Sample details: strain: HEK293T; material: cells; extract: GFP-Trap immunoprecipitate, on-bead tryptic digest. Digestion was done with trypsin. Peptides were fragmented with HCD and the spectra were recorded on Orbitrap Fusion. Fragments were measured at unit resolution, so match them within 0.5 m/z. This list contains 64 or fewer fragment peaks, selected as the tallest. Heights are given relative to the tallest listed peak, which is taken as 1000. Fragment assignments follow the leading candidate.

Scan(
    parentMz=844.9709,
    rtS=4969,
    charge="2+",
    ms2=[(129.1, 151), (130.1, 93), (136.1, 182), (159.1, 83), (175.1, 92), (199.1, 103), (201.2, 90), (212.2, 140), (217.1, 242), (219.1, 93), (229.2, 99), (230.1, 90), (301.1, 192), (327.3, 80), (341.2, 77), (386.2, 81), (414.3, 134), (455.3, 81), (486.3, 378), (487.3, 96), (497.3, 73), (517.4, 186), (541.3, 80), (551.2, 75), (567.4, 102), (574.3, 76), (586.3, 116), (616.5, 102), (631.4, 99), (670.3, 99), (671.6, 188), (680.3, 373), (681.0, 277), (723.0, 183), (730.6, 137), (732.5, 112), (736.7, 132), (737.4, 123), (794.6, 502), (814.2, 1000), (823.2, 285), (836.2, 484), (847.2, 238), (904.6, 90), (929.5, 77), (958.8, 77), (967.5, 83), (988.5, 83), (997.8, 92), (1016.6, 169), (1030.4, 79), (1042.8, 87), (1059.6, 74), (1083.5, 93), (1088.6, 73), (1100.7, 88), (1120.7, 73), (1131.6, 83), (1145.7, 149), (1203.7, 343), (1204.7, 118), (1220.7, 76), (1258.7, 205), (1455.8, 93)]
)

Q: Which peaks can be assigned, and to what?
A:
mz,ion
136.1,imm. Y
159.1,b2
199.1,y2-H2O
212.2,b3-H2O
217.1,y2
230.1,b3
301.1,b4
386.2,a5
414.3,b5
486.3,y4
487.3,y4 isotope
517.4,y8^2
680.3,b12^2
730.6,y12^2
836.2,parent-H2O^2
1016.6,y8-NH3
1088.6,b10
1145.7,y9-NH3
1203.7,b11
1204.7,b11 isotope
1258.7,y10-NH3
1455.8,b13-NH3

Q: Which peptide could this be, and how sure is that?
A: GTAAILEYLRDRIPT (confident, 99%)

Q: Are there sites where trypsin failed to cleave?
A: The sequence shows 2: after R10 and R12.

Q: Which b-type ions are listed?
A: b2, b3, b4, b5, b10, b11 and b12.

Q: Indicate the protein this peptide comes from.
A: Leucine-rich repeat-containing protein 40 (LRRC40, Q9H9A6), residues 588 to 602.